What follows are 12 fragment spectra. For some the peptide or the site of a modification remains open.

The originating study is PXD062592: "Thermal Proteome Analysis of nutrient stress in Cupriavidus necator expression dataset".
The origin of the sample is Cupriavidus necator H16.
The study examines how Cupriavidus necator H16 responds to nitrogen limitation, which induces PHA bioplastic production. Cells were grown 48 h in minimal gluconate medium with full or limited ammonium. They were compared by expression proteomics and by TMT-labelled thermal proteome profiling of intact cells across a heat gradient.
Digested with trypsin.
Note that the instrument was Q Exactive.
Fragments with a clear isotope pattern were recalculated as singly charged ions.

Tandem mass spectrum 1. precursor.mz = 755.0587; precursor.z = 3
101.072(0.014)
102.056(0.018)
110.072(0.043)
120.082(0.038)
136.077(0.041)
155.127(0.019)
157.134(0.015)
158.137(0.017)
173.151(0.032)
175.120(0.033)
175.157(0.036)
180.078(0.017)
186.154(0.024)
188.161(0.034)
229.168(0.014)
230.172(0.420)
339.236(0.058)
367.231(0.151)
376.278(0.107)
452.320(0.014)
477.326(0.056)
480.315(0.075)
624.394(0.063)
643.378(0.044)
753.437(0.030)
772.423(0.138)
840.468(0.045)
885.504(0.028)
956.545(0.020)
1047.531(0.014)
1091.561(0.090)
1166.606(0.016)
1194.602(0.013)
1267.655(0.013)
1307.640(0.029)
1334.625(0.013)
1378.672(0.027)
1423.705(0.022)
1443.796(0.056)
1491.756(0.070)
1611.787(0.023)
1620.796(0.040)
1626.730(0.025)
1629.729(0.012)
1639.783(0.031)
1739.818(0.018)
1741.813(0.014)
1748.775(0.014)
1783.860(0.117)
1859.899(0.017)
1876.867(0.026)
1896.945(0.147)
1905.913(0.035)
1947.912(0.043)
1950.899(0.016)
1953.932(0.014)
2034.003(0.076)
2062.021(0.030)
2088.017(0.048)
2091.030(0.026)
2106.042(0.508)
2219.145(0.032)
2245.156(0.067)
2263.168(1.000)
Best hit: (tmt)-HLYEIASETQSEFTK(tmt) with a sodium ion in place of a proton (+21.982 Da) (unlocalised)
ID confidence: high, 90%
Runners-up: none in contention
Assignments:
101.07: immonium Q
102.06: immonium E
110.07: immonium H
120.08: immonium F
136.08: immonium Y
230.17: cleaved tag
339.24: a1
367.23: b1
376.28: y1
452.32: a2
477.33: y2
480.32: b2
624.39: y3
643.38: b3
753.44: y4
772.42: b4
840.47: y5
885.50: b5
956.55: b6
1166.61: a8
1194.60: b8
1307.64: y9
1378.67: y10
1423.71: b10
1491.76: y11
1611.79: a12
1620.80: y12
1639.78: b12
1783.86: y13
1896.95: y14
2263.17: precursor

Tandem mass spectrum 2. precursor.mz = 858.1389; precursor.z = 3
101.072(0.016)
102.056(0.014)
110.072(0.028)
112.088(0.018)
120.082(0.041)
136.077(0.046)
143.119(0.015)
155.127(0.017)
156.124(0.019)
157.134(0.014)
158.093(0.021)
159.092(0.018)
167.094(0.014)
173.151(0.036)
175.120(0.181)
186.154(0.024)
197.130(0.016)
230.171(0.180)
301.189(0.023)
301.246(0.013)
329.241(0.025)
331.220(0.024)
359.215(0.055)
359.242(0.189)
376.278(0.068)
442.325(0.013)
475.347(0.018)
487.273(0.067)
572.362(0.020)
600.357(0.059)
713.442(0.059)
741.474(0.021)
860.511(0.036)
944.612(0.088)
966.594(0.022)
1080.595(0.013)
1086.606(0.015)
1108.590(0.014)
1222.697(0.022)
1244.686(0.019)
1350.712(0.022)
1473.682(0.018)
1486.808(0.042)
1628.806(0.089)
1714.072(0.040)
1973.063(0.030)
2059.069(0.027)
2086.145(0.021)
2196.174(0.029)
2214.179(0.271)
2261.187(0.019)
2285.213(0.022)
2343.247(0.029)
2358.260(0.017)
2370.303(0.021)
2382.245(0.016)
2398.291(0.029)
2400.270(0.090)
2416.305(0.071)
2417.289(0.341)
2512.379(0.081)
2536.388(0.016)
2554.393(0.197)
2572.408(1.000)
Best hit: (tmt)-EQIIFPEIEYDK(tmt)IDALR plus a sodium ion in place of a proton (+21.982 Da), site not determined
ID confidence: high, 90%
Runners-up: none in contention
Assignments:
101.07: immonium Q
102.06: immonium E
112.09: immonium R-NH3
120.08: immonium F
136.08: immonium Y
158.09: y1-NH3
175.12: y1
230.17: cleaved tag
331.22: a1
359.22: b1
359.24: y3
487.27: b2
572.36: a3
600.36: b3
713.44: b4
860.51: b5
944.61: y6
1086.61: b7
1222.70: y8
1350.71: b9
1486.81: y10
1628.81: b11
1973.06: y14
2086.15: y15
2196.17: b14-H2O
2214.18: b14
2285.21: b15
2370.30: a16
2398.29: b16
2572.41: precursor

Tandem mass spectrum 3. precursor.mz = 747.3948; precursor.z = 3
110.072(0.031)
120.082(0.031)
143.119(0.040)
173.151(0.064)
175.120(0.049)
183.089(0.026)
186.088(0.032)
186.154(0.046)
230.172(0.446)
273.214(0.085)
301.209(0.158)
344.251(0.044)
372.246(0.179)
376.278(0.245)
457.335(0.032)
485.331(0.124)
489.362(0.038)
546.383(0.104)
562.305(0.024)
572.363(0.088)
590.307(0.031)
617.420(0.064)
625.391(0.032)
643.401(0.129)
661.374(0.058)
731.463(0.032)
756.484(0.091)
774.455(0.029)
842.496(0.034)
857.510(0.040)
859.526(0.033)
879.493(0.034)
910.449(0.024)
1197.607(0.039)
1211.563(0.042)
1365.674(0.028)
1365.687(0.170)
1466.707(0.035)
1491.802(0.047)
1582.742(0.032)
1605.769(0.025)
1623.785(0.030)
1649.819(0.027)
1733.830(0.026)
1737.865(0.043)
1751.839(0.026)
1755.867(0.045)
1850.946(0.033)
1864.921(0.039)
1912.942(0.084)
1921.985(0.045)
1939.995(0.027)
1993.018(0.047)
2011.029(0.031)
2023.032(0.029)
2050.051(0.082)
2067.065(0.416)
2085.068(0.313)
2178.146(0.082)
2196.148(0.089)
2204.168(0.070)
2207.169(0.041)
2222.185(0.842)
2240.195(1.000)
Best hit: (tmt)-AAISALTGENADQNAGIK(tmt) with a potassium ion in place of a proton (+37.956 Da); the site is not settled
ID confidence: high, 90%
Runners-up: none in contention
Assignments:
230.17: cleaved tag
273.21: a1
301.21: b1
344.25: a2
372.25: b2
376.28: y1
457.34: a3
485.33: b3
489.36: y2
546.38: y3
572.36: b4
617.42: y4
625.39: b5-H2O
643.40: b5
731.46: y5
756.48: b6
842.50: y6-NH3
859.53: y6
1605.77: b14-H2O
1733.83: b16-H2O
1751.84: b16
1755.87: y15
1850.95: y16-H2O
1864.92: b17
1921.99: y17-H2O
1940.00: y17
2240.20: precursor

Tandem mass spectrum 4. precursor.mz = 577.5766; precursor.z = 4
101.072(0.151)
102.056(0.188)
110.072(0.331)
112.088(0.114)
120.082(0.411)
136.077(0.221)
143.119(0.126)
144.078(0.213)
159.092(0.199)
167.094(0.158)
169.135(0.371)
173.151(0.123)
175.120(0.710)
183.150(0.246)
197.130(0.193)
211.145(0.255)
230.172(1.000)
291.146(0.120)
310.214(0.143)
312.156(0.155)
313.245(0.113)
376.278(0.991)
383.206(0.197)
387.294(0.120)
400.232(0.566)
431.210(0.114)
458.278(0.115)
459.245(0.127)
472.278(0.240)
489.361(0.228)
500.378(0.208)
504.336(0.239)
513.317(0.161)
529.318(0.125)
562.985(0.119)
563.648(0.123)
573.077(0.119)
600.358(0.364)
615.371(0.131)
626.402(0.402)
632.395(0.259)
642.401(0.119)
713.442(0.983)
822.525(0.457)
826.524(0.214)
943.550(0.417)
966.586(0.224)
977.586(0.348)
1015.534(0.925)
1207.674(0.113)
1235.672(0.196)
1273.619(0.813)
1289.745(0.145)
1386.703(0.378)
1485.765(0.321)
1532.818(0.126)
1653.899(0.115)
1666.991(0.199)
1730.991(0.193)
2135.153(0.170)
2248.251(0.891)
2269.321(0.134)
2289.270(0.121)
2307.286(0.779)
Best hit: (tmt)-AGK(tmt)FDEEIVPVLIPQR plus a potassium ion in place of a proton (+37.956 Da), site not determined
ID confidence: high, 90%
Runners-up: none in contention
Assignments:
101.07: immonium Q
102.06: immonium E
112.09: immonium R-NH3
120.08: immonium F
175.12: y1
230.17: cleaved tag
310.21: int(IVP)
383.21: y3-NH3
400.23: y3
513.32: y4
573.08: precursor-H2O⁴⁺
626.40: y5
822.53: y7
1015.53: b5
1273.62: b7
1386.70: b8
1485.77: b9
2307.29: precursor

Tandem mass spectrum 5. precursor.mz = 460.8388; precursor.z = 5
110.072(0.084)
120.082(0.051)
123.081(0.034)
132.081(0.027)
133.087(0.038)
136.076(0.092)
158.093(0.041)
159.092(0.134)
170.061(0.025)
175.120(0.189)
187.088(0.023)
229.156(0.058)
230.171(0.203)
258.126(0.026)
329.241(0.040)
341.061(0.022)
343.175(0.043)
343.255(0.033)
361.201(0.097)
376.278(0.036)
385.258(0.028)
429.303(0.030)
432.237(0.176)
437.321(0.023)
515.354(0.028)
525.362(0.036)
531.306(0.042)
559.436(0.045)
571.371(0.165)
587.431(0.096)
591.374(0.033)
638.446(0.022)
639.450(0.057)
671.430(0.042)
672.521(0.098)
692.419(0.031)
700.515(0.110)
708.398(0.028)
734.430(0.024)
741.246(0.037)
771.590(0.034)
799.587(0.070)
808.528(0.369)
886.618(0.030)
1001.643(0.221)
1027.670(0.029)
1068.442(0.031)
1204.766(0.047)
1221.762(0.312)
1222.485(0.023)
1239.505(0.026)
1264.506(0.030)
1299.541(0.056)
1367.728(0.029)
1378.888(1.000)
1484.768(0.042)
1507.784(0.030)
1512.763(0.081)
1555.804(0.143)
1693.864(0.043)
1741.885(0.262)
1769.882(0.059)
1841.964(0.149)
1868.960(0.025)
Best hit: no confident match

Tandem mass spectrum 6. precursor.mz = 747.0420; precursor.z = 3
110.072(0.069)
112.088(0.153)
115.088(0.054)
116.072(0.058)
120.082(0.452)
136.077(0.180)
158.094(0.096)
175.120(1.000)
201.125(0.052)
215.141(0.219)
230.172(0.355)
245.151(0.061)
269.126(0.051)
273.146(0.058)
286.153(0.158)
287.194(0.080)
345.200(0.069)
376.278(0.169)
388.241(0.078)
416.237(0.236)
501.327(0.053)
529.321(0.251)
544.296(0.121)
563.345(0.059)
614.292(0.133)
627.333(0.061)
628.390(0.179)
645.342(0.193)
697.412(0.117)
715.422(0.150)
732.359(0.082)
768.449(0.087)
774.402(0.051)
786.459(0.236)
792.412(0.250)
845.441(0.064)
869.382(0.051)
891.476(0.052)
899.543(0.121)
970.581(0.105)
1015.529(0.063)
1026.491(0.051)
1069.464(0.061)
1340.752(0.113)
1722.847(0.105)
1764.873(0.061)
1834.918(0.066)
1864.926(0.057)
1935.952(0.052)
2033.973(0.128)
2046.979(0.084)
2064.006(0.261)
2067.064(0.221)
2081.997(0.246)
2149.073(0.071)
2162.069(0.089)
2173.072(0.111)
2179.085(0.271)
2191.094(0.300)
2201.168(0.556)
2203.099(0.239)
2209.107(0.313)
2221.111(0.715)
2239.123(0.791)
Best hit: none found

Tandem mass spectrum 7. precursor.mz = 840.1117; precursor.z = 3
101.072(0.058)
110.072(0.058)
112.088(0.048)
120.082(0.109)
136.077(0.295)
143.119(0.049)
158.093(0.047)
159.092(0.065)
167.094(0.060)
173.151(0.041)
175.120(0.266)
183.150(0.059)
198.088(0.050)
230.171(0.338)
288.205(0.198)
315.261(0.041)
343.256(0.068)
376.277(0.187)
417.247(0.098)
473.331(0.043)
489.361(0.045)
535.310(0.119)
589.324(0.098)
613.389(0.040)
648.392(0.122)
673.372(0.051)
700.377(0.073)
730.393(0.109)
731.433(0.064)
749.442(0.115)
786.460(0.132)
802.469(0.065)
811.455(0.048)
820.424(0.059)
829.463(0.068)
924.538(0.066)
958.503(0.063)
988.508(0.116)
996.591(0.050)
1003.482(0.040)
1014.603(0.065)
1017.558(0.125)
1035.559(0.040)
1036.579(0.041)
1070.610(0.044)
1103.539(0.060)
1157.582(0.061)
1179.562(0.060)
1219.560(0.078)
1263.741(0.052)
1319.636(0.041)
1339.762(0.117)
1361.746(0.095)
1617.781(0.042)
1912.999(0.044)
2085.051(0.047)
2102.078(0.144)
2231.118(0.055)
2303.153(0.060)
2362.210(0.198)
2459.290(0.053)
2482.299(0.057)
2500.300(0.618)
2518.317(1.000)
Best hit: (tmt)-IMDVLGRPIDEAGPIASDELR with a sodium ion in place of a proton (+21.982 Da) (unlocalised)
ID confidence: low, 40%
Runners-up: none in contention
Assignments:
112.09: immonium R-NH3
158.09: y1-NH3
175.12: y1
230.17: cleaved tag
288.21: y2
315.26: a1
343.26: b1
417.25: y3
589.32: b3
996.59: b7-H2O
1014.60: b7
1179.56: y11
1339.76: b10
1913.00: y18-NH3
2085.05: b18-NH3
2102.08: b18
2231.12: b19
2518.32: precursor

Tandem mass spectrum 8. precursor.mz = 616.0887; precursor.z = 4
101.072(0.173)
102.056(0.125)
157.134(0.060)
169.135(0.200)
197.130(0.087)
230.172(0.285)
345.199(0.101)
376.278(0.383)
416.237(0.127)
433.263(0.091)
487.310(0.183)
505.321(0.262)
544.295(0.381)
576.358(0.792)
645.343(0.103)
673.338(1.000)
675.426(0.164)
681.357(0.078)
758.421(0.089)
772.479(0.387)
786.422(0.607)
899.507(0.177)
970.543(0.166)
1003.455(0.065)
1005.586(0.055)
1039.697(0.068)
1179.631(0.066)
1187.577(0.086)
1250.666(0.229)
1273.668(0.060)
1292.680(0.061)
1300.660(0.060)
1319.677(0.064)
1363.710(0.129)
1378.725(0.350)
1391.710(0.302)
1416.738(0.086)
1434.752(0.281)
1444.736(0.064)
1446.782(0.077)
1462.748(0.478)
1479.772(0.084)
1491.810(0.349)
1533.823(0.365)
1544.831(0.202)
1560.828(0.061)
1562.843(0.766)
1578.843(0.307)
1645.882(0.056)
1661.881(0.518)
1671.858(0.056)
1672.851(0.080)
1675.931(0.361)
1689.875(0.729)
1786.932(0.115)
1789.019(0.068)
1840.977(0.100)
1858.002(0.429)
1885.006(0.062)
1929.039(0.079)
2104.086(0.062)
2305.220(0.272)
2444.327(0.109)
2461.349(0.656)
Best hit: unidentified

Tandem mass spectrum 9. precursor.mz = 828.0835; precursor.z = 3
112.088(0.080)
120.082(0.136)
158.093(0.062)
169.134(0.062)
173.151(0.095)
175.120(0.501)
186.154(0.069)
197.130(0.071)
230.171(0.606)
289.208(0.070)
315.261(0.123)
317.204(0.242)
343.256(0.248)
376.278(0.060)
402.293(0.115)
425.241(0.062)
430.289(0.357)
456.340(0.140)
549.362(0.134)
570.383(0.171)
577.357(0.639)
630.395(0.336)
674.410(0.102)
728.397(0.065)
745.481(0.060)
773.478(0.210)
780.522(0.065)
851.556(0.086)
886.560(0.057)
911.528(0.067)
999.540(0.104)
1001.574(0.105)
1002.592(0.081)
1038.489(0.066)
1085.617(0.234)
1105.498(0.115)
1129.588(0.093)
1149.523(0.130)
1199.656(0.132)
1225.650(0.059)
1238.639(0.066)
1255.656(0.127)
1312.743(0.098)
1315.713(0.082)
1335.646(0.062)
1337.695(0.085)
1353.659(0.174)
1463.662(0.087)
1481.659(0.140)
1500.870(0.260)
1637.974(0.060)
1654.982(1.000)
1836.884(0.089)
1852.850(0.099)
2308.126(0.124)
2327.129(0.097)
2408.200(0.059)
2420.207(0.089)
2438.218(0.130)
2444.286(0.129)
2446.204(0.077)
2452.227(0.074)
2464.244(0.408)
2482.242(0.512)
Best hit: (tmt)-SLFPVIDAAGDEPSADLLTQR with a calcium ion in place of two protons (+37.947 Da); the site is not settled
ID confidence: low, 45%
Runners-up: (tmt)-SIFPVIDAAGDEPSADLLTQR, carrying a calcium ion in place of two protons (+37.947 Da) at an undetermined site, low, 45%
Leucine and isoleucine cannot be told apart here.
Assignments (top candidate):
112.09: immonium R-NH3
120.08: immonium F
158.09: y1-NH3
175.12: y1
230.17: cleaved tag
289.21: a1
317.20: b1
402.29: a2
425.24: int(PVID)
430.29: b2
549.36: a3
577.36: b3
630.40: y5
674.41: b4
745.48: a5
773.48: b5
886.56: b6
1038.49: y9
1149.52: y10-H2O
1315.71: b11
1481.66: y14
1852.85: b16
2308.13: b20
2482.24: precursor

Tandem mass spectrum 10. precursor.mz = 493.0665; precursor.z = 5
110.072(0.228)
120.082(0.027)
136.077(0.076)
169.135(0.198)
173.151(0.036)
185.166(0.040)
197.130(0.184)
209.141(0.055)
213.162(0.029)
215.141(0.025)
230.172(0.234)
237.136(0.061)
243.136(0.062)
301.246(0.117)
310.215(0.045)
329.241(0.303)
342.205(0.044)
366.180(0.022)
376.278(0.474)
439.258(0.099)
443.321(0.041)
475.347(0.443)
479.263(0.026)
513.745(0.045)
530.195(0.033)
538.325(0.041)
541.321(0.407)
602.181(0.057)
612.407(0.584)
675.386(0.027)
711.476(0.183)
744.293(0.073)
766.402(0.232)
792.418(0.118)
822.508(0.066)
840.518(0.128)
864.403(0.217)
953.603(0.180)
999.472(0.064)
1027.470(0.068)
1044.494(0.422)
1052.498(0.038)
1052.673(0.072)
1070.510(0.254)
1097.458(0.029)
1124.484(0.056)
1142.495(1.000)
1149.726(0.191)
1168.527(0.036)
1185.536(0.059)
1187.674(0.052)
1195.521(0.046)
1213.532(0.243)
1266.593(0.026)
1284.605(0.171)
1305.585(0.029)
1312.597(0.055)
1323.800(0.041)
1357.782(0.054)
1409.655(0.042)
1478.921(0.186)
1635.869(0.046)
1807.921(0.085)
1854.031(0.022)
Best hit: (tmt)-VPDIGDYDAVPVIEVHVK(tmt) with a calcium ion in place of two protons (+37.947 Da); the site is not settled
ID confidence: high, 90%
Runners-up: none in contention
Assignments:
110.07: immonium H
136.08: immonium Y
169.14: int(VP-CO)
185.17: int(VI-CO)
197.13: int(VP)
209.14: int(VH-CO)
213.16: int(VI)
215.14: int(IE-CO)
230.17: cleaved tag
237.14: int(VH)
243.14: int(IE)
301.25: a1
310.22: int(PVI)
329.24: b1
342.21: int(VIE)
366.18: int(EVH)
376.28: y1
439.26: int(PVIE)
475.35: y2
479.26: int(IEVH)
538.33: int(PVIEV)
541.32: b3
612.41: y3
675.39: int(PVIEVH)
711.48: y4
822.51: y5-H2O
840.52: y5
953.60: y6
1052.67: y7
1124.48: b8-H2O
1142.50: b8
1149.73: y8
1185.54: a9
1195.52: b9-H2O
1213.53: b9
1284.61: a10
1312.60: b10
1409.66: b11
1635.87: y12
1807.92: y14

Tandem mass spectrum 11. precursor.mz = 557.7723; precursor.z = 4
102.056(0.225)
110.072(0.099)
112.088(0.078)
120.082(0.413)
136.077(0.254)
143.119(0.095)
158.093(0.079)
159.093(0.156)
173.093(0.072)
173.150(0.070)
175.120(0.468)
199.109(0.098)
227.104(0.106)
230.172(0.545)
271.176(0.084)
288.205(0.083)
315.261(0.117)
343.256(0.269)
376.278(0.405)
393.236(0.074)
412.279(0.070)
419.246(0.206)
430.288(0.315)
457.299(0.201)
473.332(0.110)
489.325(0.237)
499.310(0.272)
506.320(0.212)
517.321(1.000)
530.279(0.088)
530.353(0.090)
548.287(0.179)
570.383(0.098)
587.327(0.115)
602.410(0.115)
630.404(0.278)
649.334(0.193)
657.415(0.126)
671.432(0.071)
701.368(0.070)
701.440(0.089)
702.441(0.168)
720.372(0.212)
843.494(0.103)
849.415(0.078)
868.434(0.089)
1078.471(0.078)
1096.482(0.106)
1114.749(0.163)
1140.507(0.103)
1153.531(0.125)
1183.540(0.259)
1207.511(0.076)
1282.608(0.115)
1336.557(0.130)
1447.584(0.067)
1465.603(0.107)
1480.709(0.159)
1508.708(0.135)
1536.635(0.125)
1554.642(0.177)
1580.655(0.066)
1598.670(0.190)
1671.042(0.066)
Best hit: (tmt)-LSSIAEEEGVPEATEMIR + a calcium ion in place of two protons (+37.947 Da) (site open)
ID confidence: high, 90%
Runners-up: none in contention
Assignments:
102.06: immonium E
112.09: immonium R-NH3
158.09: y1-NH3
173.09: int(AT)
175.12: y1
199.11: int(PE-CO)
227.10: int(PE)
230.17: cleaved tag
271.18: y2-NH3
288.21: y2
315.26: a1
343.26: b1
412.28: b2-H2O
419.25: y3
430.29: b2
489.33: a3
499.31: b3-H2O
517.32: b3
530.28: y4-H2O
548.29: y4
602.41: a4
630.40: b4
649.33: y5
701.44: b5
720.37: y6
849.42: y7
1183.54: b9
1282.61: b10
1480.71: a12
1508.71: b12
1580.66: y14-H2O
1598.67: y14

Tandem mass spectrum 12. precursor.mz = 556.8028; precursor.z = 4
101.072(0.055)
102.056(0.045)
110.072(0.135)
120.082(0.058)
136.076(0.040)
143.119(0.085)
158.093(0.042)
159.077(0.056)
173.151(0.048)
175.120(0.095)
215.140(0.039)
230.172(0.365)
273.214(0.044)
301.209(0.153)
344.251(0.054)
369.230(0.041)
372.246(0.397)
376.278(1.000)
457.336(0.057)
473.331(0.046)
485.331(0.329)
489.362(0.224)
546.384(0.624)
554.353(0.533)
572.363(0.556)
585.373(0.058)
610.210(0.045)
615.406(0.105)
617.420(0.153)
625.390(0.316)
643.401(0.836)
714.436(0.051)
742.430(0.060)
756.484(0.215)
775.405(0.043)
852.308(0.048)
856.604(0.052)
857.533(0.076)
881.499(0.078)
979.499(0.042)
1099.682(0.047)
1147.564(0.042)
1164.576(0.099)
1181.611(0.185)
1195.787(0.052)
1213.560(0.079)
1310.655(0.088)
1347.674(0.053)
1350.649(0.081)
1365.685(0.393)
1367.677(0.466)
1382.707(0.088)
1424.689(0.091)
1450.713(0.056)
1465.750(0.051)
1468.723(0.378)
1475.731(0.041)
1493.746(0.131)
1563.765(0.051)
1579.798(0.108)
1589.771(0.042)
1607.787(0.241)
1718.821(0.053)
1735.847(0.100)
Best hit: (tmt)-AAISALTGENADQNAGIK(tmt) with a sodium ion in place of a proton (+21.982 Da); the site is not settled
ID confidence: high, 90%
Runners-up: none in contention
Assignments:
101.07: immonium Q
159.08: int(SA)
215.14: int(LT)
230.17: cleaved tag
273.21: a1
301.21: b1
344.25: a2
372.25: b2
376.28: y1
457.34: a3
485.33: b3
489.36: y2
546.38: y3
554.35: b4-H2O
572.36: b4
615.41: a5
617.42: y4
625.39: b5-H2O
643.40: b5
714.44: y5-NH3
756.48: b6
857.53: b7
1310.66: y10
1347.67: b12-H2O
1350.65: y11-NH3
1365.69: b12
1367.68: y11
1450.71: y12-H2O
1465.75: a13
1468.72: y12
1475.73: b13-H2O
1493.75: b13
1579.80: a14
1589.77: b14-H2O
1607.79: b14
1718.82: b16-NH3
1735.85: b16